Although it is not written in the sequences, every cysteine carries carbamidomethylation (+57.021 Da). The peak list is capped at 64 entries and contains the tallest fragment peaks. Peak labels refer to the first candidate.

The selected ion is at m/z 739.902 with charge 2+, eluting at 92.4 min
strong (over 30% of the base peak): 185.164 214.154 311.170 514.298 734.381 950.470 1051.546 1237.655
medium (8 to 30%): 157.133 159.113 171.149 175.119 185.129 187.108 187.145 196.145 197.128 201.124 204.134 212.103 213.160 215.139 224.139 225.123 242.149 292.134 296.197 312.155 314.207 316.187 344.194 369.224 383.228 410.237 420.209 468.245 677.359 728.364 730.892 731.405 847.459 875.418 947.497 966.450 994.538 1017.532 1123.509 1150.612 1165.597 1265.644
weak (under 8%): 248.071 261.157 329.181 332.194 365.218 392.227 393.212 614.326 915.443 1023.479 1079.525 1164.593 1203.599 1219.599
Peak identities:
204.134	y2+ +GK
514.298	y5+ +PNV
677.359	y6+ +Y
734.381	y7+ +G
847.459	y8+ +I
994.538	y9+ +F
1051.546	y10+ +G
1150.612	y11+ +V
1237.655	y12+ +S
242.149	b2+ +QI
329.181	b3+ +S
187.108	y2-NH3+
224.139	b2-H2O+
225.123	b2-NH3+
311.170	b3-H2O+
312.155	b3-NH3+
410.237	b4-H2O+
468.245	b5-NH3+
614.326	b6-H2O+
947.497	b9-H2O+
214.154	a2+
730.892	prec-H2O++
201.124	internal-IS
212.103	internal-PN
261.157	internal-FI
Interpretation: QISVGFIGYPNVGK
Confidence in the match: 0.99
Mods: none | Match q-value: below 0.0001 | Organism: Cricetulus griseus | Order not shown by the fragments: Q1-I2, P10-V12, G13-K14

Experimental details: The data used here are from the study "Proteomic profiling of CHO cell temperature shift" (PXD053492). The biological material was derived from Cricetulus griseus. Experimental condition: strain: CHO-K1 (monoclonal antibody producing); material: cells; medium: SFM-II; treatment: 37 °C (no shift). Digestion enzyme: trypsin. Precursors were fragmented using HCD; instrument: Orbitrap Eclipse.